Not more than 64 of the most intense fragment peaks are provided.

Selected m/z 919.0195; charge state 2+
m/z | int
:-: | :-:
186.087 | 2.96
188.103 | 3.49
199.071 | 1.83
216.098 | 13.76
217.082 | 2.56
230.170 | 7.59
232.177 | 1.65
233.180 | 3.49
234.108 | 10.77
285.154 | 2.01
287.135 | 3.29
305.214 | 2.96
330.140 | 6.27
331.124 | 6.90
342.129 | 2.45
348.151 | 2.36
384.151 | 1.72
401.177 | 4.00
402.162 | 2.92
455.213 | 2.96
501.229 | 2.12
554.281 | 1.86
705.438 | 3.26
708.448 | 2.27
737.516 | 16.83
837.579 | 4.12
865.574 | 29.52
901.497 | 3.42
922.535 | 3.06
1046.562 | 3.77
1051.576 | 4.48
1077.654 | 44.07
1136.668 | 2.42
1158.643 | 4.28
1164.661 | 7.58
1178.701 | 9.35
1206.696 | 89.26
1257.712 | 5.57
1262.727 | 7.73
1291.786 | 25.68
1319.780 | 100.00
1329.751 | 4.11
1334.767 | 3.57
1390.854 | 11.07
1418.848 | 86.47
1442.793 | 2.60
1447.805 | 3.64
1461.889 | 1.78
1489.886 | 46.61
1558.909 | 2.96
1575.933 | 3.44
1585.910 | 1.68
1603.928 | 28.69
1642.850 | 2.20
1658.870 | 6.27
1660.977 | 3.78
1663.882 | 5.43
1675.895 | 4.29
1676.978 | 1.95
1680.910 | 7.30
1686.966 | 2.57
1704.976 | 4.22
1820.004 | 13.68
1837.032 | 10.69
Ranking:
1. [+304.2071]-K[+304.2071]QPDEIVANTN, 0.99
Elemental formula: C67[13C]14H135N17[15N]4O26 | Theoretical neutral mass: 1836.0238 Da | Share of listed intensity explained: 82% | Bond coverage: 9 of 10 | Protein match: SRA stem-loop-interacting RNA-binding protein, mitochondrial (SLIRP, A0A9F3QTZ5) | Protein positions: 89-99 | Taxon: Python bivittatus
Peak annotations: 186.087 (internal AN), 216.098 (y2-18), 217.082 (y2-17), 234.108 (y2), 285.154 (internal VAN), 287.135 (internal ANT), 305.214 (tag ion), 330.140 (y3-18), 331.124 (y3-17), 342.129 (internal PDE), 348.151 (y3), 401.177 (y4-18), 402.162 (y4-17), 455.213 (internal PDEI), 501.229 (y5-17), 554.281 (internal PDEIV), 737.516 (b1), 837.579 (a2), 865.574 (b2), 1077.654 (b4), 1178.701 (a5), 1206.696 (b5), 1291.786 (a6), 1319.780 (b6), 1390.854 (a7), 1418.848 (b7), 1461.889 (a8), 1489.886 (b8), 1575.933 (a9), 1585.910 (b9-18), 1603.928 (b9), 1676.978 (a10), 1686.966 (b10-18), 1704.976 (b10), 1837.032 (parent)

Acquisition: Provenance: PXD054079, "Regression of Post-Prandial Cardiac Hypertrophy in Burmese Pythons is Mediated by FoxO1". Source organism: Python bivittatus. Conditions of this sample: material: heart ventricle tissue; mixed: pooled feeding timepoints (TMT multiplex). enzyme=trypsin. Spectra from Q Exactive HF-X. These are deconvoluted peaks, so an ion of higher charge, the precursor included, can appear at its 1+ m/z.